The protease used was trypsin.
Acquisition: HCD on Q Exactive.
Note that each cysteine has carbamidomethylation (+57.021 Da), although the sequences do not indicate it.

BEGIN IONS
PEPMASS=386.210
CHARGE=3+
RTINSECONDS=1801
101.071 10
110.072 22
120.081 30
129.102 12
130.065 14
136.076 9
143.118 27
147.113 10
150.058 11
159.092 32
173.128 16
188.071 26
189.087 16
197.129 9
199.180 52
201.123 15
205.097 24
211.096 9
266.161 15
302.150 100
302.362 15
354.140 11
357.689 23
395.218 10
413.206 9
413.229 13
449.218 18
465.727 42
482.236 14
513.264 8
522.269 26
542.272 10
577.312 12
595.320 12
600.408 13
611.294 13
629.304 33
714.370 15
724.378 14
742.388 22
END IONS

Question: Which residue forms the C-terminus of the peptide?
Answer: Tryptophan, symbol W.

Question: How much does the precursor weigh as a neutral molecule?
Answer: Take the m/z, subtract 1.00728, multiply what remains by 3, and you get 1155.608 Da.

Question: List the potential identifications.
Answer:
1. LLSEHKFPW	very strong

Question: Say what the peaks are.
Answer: y1 = 205.097, y2 = 302.150, y3 = 449.218, y4 = 577.312, y5 = 714.370, y5 2+ = 357.689, y7 2+ = 465.727, y8 2+ = 522.269, y6-H2O 2+ = 413.206, y8-H2O 2+ = 513.264, a2 = 199.180, int(LS-CO) = 173.128, int(LS) = 201.123, int(HK) = 266.161, int(SEH) = 354.140, int(HKF) = 413.229, int(SEHK) = 482.236, int(EHKF) = 542.272, imm H = 110.072, imm F = 120.081, imm W = 159.092

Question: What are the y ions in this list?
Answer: y1, y2, y3, y4, y5, y7 and y8.